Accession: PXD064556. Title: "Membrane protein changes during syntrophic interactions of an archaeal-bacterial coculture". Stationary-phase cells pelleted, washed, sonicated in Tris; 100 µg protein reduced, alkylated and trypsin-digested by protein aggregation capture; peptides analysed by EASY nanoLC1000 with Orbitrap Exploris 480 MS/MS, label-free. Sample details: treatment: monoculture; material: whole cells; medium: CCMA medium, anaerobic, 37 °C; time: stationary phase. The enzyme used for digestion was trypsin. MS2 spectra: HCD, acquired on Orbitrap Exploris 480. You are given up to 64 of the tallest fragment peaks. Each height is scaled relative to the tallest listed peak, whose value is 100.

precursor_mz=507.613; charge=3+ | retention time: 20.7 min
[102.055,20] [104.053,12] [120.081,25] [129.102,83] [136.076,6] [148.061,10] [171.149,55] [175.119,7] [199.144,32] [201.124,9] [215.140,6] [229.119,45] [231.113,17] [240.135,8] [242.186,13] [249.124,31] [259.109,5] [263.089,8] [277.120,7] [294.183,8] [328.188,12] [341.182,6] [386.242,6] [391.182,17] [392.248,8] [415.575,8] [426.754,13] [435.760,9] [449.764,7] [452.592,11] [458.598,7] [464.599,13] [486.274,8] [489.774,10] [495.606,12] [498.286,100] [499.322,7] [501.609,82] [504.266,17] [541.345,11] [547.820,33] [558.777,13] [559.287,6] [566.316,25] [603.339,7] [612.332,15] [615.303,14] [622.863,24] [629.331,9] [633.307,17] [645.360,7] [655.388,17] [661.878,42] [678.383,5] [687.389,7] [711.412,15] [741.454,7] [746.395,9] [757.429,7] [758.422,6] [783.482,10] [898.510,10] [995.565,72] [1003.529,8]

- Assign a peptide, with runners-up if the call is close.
  EFLKEKLEIKDE - 0.99

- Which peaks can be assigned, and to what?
  148.06: y(1), 263.09: y(2), 391.18: y(3), 504.27: y(4), 633.31: y(5), 746.40: y(6), 1003.53: y(8), 566.32: y(9)++, 622.86: y(10)++, 415.58: y(10)+++, 464.60: y(11)+++, 277.12: b(2), 687.39: b(11)++, 615.30: y(5)-H2O, 259.11: b(2)-H2O, 629.33: b(5)-H2O, 757.43: b(6)-H2O, 758.42: b(6)-NH3, 435.76: b(7)-H2O++, 678.38: b(11)-H2O++, 102.06: a(1), 249.12: a(2), 501.61: prec-H2O+++, 386.24: internal-KEK, 499.32: internal-LKEK, 120.08: immonium F
Probably mixed in: VVVEVPDKNGPIVR, charge 3, m/z 507.63; its peaks: 175.12: y(1), 199.14: b(2), 541.35: y(5), 655.39: y(6), 783.48: y(7), 898.51: y(8), 995.57: y(9)